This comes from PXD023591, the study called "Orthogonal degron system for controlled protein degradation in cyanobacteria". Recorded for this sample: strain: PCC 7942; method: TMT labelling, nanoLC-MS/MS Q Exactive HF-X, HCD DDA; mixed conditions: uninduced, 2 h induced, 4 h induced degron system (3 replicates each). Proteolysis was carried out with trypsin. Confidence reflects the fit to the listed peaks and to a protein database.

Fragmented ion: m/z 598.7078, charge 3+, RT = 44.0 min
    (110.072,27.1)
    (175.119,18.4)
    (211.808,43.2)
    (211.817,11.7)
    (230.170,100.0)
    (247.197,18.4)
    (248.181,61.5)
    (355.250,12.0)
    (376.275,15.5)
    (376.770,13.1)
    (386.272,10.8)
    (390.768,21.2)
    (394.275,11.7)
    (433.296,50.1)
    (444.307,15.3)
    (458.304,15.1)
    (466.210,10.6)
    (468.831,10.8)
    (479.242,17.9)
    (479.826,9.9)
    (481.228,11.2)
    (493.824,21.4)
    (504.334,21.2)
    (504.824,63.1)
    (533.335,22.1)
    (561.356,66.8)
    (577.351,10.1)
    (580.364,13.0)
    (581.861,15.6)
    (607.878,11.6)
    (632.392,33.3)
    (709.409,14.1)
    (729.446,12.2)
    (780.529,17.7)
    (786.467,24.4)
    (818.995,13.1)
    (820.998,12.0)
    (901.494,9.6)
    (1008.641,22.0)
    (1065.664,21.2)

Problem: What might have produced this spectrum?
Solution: [+229.1629]-RPIIAIDGPAGAGK[+229.1629], 0.99

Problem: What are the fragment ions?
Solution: {"230.17": "intact tag", "355.25": "b(4)²⁺", "376.28": "y(1)", "386.27": "b(1)", "390.77": "b(5)²⁺", "433.30": "y(2)", "504.33": "y(3)", "504.82": "b(7)²⁺", "533.34": "b(8)²⁺", "561.36": "y(4)", "581.86": "b(9)²⁺", "632.39": "y(5)", "729.45": "y(6)", "780.53": "b(5)", "786.47": "y(7)", "901.49": "y(8)", "1008.64": "b(7)", "1065.66": "b(8)"}

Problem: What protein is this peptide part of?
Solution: Bifunctional pantoate ligase/cytidylate kinase (panC/cmk, Q31P38), residues 283 to 296.

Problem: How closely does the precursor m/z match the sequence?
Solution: Compared with the calculated m/z (598.7049), the error amounts to +4.8 ppm.

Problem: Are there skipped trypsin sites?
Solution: No.